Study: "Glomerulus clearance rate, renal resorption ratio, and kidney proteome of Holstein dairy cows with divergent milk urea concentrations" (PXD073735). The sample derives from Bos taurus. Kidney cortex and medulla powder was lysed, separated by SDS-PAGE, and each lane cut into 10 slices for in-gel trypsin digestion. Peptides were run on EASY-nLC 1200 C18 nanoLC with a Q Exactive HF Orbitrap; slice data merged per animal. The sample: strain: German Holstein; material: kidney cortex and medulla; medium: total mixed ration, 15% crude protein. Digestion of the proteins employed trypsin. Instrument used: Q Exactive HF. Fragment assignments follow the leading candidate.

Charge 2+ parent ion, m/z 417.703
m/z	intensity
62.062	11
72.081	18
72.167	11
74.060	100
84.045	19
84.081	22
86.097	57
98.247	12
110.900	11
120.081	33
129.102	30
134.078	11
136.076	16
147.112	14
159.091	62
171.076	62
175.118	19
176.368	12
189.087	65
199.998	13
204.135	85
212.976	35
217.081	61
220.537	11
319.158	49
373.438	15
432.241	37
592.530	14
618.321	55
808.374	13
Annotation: 147.112 y1, 204.135 y2, 319.158 y3, 432.241 y4, 618.321 y5, 217.081 b2, 129.102 y1-H2O, 74.060 a1, 189.087 a2, 84.081 Imm-K-NH3, 86.097 Imm-L/I, 159.091 Imm-W
Assignment: TDWLDGK (prob. 99%)
Modifications: none
Share of listed intensity explained: 66%
Bond coverage: 5 of 6
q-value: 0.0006
Observed mass: 833.391 Da
Order not shown by the fragments: T1-D2